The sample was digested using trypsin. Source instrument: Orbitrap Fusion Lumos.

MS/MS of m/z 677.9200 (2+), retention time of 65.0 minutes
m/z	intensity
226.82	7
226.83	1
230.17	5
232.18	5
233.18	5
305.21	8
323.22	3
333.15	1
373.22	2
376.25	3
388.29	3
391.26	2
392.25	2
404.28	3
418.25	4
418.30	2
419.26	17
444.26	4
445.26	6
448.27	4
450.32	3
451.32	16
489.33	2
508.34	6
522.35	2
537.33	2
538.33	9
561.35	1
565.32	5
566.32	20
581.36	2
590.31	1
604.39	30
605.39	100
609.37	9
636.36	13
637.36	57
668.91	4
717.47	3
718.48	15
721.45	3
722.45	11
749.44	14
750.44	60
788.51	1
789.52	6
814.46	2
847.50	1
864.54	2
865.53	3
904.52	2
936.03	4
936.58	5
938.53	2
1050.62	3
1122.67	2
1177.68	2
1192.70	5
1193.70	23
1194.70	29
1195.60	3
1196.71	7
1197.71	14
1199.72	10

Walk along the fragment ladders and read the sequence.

For precursor m/z 677.9200 and charge 2+: neutral mass 1353.825 Da.

Here is the y series, read from the C-terminus and starting from water plus a proton (19.018):
y1 451.32: +432.30 = K(+304.21)
y2 508.34: +57.02 = G
y3 605.39: +97.05 = P
y4 718.48: +113.09 = L/I
y5 789.52: +71.04 = A
y6 936.58: +147.06 = F
Taking the last y ion from MH+ leaves 418.25 = N with the terminal +304.21

b ions in order from the N-terminus, measured from a proton (1.007):
b1 419.26: +418.25 = N with the terminal +304.21
b2 566.32: +147.06 = F
b3 637.36: +71.04 = A
b4 750.44: +113.08 = L/I
b5 847.50: +97.06 = P
b6 904.52: +57.02 = G
From the last b ion to the whole peptide (MH+ - H2O): 432.30 = K(+304.21)

Matched to [+304.2071]-NFALPGK[+304.2071], 1353.827 Da calc. The masses do not tell L from I, so that choice is not read from the ladders.

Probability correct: 0.99
Ions assigned: {"cleaved tag": 305.21, "a1": 391.26, "b1": 419.26, "y1": 451.32, "y2": 508.34, "a2": 538.33, "b2": 566.32, "y3": 605.39, "a3": 609.37, "b3": 637.36, "p-H2O++": 668.91, "y4": 718.48, "a4": 722.45, "b4": 750.44, "y5": 789.52, "b5": 847.50, "b6": 904.52, "y6": 936.58}